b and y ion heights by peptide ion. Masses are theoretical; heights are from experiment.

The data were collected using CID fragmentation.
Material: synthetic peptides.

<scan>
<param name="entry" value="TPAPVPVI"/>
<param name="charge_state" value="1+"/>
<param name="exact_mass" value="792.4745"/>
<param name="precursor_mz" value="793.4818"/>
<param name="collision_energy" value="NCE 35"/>
<mz>231.170 270.145 328.223 367.198 427.292 466.266 524.344 563.319 595.381 662.387 692.434</mz>
<int>3 52 566 38 26 999 551 14 215 625 37</int>
<ion>"y2" "b3" "y3" "b4" "y4" "b5" "y5" "b6" "y6" "b7" "y7"</ion>
</scan>

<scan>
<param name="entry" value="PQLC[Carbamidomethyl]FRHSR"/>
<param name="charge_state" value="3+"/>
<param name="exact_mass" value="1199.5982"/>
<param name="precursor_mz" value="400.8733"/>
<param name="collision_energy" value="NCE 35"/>
<mz>175.119 200.109 226.119 262.151 278.159 339.203 351.693 399.210 431.709 470.235 488.251 499.233 513.751 552.280 555.311 646.302 702.379 802.403 862.410 939.462</mz>
<int>52 5 135 12 9 25 29 1 152 22 913 12 31 999 3 2 6 3 1 1</int>
<ion>"y1" "y3^2" "b2" "y2" "y4^2" "b3" "y5^2" "y3" "y6^2" "b7^2" "y7^2" "b4" "b8^2" "y8^2" "y4" "b5" "y5" "b6" "y6" "b7"</ion>
</scan>

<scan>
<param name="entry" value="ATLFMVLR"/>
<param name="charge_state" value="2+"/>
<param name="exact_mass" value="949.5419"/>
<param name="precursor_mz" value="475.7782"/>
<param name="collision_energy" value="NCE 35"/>
<mz>173.092 175.119 286.176 288.203 333.194 387.271 389.736 433.245 440.260 518.312 564.285 663.353 665.380 776.438 778.464 879.512</mz>
<int>151 89 69 193 14 279 552 245 86 634 157 123 999 120 770 13</int>
<ion>"b2" "y1" "b3" "y2" "y5^2" "y3" "y6^2" "b4" "y7^2" "y4" "b5" "b6" "y5" "b7" "y6" "y7"</ion>
</scan>

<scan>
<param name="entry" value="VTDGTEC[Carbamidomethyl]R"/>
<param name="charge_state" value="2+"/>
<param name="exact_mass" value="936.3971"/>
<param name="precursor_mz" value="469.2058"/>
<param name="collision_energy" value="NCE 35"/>
<mz>175.119 201.123 283.124 311.634 316.150 335.150 369.148 373.172 419.672 464.192 565.240 603.262 622.261 737.288 763.293 838.336</mz>
<int>35 354 12 7 59 80 97 70 130 192 118 153 258 999 26 116</int>
<ion>"y1" "b2" "y4^2" "y5^2" "b3" "y2" "y6^2" "b4" "y7^2" "y3" "y4" "b6" "y5" "y6" "b7" "y7"</ion>
</scan>

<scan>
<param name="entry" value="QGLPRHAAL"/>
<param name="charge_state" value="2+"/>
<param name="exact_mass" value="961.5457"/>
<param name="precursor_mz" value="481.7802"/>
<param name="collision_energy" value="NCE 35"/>
<mz>186.087 203.139 274.176 284.172 299.171 332.698 345.196 380.714 389.240 396.224 411.235 416.233 417.751 552.325 567.336 664.389 689.384 760.421 777.473 831.458 834.494</mz>
<int>54 90 30 17 401 186 21 316 158 63 63 999 112 32 23 900 105 48 52 44 30</int>
<ion>"b2" "y2" "y3" "y5^2" "b3" "y6^2" "b6^2" "b7^2" "y7^2" "b4" "y4" "b8^2" "y8^2" "b5" "y5" "y6" "b6" "b7" "y7" "b8" "y8"</ion>
</scan>

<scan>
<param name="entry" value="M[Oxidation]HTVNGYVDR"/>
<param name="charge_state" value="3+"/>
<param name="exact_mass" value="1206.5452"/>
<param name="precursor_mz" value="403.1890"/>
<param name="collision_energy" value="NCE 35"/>
<mz>143.054 175.119 195.111 243.112 276.642 285.102 290.146 300.134 305.153 328.645 362.175 386.149 389.214 410.176 459.711 485.218 517.224 530.762 552.278 599.261 609.299 656.282 723.342 819.345 822.410</mz>
<int>1 34 120 11 206 21 297 109 62 65 169 23 999 84 82 88 9 1 95 50 80 54 8 28 1</int>
<ion>"b2^2" "y1" "y3^2" "b4^2" "y4^2" "b2" "y2" "b5^2" "y5^2" "b6^2" "y6^2" "b3" "y3" "b7^2" "b8^2" "b4" "b9^2" "y9^2" "y4" "b5" "y5" "b6" "y6" "b7" "y7"</ion>
</scan>

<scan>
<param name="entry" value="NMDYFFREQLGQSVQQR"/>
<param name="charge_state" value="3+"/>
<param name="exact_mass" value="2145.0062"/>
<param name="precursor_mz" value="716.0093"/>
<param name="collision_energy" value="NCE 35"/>
<mz>216.122 246.091 303.178 309.172 361.118 373.201 431.236 458.254 522.283 524.181 530.305 552.234 617.337 664.855 671.249 672.806 701.316 738.389 745.395 765.346 802.417 808.862 811.924 818.318 858.396 893.455 915.501 922.425 950.969 974.419 986.455 1016.489 1043.559 1103.462 1172.602 1231.520 1328.703 1344.604 1401.626</mz>
<int>11 90 36 11 67 15 138 53 40 70 196 42 311 242 153 300 348 227 107 112 314 158 405 212 164 381 89 115 999 69 58 50 21 21 55 19 4 35 9</int>
<ion>"y3^2" "b2" "y2" "y5^2" "b3" "y6^2" "y3" "y8^2" "y9^2" "b4" "y4" "b8^2" "y5" "y11^2" "b5" "b10^2" "b11^2" "y12^2" "y6" "b12^2" "y7" "b13^2" "y13^2" "b6" "b14^2" "y14^2" "y8" "b15^2" "y15^2" "b7" "b16^2" "y16^2" "y9" "b8" "y10" "b9" "y11" "b10" "b11"</ion>
</scan>

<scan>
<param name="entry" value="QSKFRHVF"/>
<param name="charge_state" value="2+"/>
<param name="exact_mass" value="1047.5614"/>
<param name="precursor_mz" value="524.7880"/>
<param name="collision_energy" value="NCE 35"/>
<mz>166.086 216.098 246.134 265.155 324.185 344.193 353.195 392.714 402.214 417.243 442.248 460.759 491.261 558.315 647.362 705.383 784.421 833.478 883.490 920.510</mz>
<int>67 27 2 104 12 14 21 91 101 280 999 169 78 88 38 214 88 117 53 25</int>
<ion>"y1" "b2" "b4^2" "y2" "b5^2" "b3" "y5^2" "b6^2" "y3" "y6^2" "b7^2" "y7^2" "b4" "y4" "b5" "y5" "b6" "y6" "b7" "y7"</ion>
</scan>